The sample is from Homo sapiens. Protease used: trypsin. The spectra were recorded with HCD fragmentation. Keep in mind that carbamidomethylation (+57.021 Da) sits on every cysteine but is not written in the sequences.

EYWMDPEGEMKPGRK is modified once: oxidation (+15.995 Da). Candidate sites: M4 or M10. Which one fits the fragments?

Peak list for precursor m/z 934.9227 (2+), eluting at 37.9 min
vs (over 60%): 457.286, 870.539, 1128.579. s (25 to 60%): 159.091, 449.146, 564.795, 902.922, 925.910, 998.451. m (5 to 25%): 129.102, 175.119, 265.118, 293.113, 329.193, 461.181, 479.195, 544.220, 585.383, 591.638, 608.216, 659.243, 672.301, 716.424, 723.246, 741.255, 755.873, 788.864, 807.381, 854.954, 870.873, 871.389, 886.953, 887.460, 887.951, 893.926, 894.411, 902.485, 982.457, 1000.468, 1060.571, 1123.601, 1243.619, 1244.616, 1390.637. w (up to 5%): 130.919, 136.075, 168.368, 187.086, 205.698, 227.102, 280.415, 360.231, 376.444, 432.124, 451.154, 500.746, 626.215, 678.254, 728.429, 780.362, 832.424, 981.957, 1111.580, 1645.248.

Site: M4. Peptide: EYWM(ox)DPEGEMKPGRK. The fragment evidence, y10++ at 564.795, b5 at 741.255 and y10 at 1128.579, agrees with M4 but not with M10.

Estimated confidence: 0.99
Marked peaks:
360.231 → y3
457.286 → y4
585.383 → y5
716.424 → y6
902.485 → y8
1128.579 → y10
564.795 → y10++
1243.619 → y11
1390.637 → y12
788.864 → y13++
293.113 → b2
479.195 → b3
741.255 → b5
129.102 → y1-H2O
780.362 → y13-NH3++
461.181 → b3-H2O
608.216 → b4-H2O
723.246 → b5-H2O
265.118 → a2
902.922 → precursor-CH4SO++
925.910 → precursor-H2O++
227.102 → PE internal
449.146 → WM(ox)D internal
672.301 → PEGEMK internal
136.075 → imm. Y
159.091 → imm. W
1244.616 → y11 isotope